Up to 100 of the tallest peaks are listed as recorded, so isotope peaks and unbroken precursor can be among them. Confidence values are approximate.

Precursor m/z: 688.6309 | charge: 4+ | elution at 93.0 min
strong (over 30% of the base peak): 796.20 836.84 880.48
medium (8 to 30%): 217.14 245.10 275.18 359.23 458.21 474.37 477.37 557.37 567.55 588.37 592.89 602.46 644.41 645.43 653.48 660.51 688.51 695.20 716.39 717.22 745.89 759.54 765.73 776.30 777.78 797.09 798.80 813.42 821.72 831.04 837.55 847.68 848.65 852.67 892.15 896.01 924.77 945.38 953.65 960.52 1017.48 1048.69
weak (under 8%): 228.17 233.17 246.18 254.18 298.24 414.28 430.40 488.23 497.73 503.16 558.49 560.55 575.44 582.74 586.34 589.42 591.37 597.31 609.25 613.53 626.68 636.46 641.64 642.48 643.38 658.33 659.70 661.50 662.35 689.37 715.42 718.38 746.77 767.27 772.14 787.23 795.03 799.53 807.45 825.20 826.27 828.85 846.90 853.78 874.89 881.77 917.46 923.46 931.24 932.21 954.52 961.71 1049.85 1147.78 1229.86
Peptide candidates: {"LMNVFLKDSITTWEILAVSLSDKK": "very high"}
Calculated monoisotopic mass: 2750.4928 Da | Order taken from the database: F5-L6, K7-D8, W13-I15, V18-L20, S21-D22
Identified fragments: 217.14: a2, 245.10: b2, 275.18: y2, 359.23: b3, 458.21: b4, 477.37: y4, 588.37: b5-NH3, 695.20: y12^2, 745.89: y13^2, 759.54: y7-NH3 or y20-H2O^3, 765.73: y20^3, 776.30: y7, 796.20: y14^2, 798.80: y21^3, 836.84: y22^3, 847.68: y8, 848.65: y8+i, 852.67: y15^2, 880.48: y23^3, 896.01: y16^2, 960.52: y9, 1017.48: y18^2, 1048.69: b9, 1049.85: b9+i, 1147.78: y20^2

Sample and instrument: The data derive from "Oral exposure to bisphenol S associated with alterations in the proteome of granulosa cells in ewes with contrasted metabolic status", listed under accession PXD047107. Biological source: Ovis aries. Sample conditions: strain: Ile-de-France; material: granulosa cells from preovulatory follicles; fraction: gel band 1. Cleaved with trypsin. Mass spectrometer used: LTQ Orbitrap Velos. Fragment m/z values are accurate only to about 0.5.